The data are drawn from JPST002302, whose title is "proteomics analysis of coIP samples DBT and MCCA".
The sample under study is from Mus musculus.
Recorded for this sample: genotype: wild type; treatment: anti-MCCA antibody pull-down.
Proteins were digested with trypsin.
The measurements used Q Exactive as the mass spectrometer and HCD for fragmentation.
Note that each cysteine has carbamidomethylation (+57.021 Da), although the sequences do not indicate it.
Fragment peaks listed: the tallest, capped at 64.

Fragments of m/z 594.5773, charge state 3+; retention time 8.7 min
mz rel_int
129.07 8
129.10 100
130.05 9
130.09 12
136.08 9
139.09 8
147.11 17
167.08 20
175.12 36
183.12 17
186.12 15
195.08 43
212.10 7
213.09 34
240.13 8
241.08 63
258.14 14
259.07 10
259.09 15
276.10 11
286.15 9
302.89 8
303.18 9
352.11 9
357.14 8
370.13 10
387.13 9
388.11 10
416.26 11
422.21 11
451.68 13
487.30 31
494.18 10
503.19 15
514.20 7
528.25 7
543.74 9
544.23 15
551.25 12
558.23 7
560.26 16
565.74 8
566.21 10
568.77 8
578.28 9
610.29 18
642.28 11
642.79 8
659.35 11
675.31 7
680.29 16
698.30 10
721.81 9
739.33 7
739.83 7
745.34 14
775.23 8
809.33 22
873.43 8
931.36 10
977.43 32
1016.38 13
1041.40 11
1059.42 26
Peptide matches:
* (-17.03)-QEEEM(+15.99)QAKEEEM(+15.99)QK - 0.99
Formula: C70H112N18O32S2
Theoretical neutral mass: 1780.7131 Da
Share of listed intensity explained: 41%
Cleavages seen: 9 of 13
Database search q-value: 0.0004
Source protein: Myosin-11 (Myh11, O08638)
Residues: 850-863
Neutral mass: 1780.710 Da
Residues the ladder does not order: Q1-E2, Q6-K8, M12-Q13
Peak identities: 129.10 = y1-H2O; 241.08 = b2; 213.09 = a2; 809.33 = y6; 610.29 = y10-CH4SO 2+; 147.11 = y1; 560.26 = y9-NH3 2+; 680.29 = y5; 745.34 = y6-CH4SO; 258.14 = y2-NH3; 130.09 = y1-NH3; 551.25 = y4; 422.21 = y3; 642.28 = y10 2+; 370.13 = b3; 352.11 = b3-H2O; 568.77 = y9 2+; 873.43 = y7-CH4SO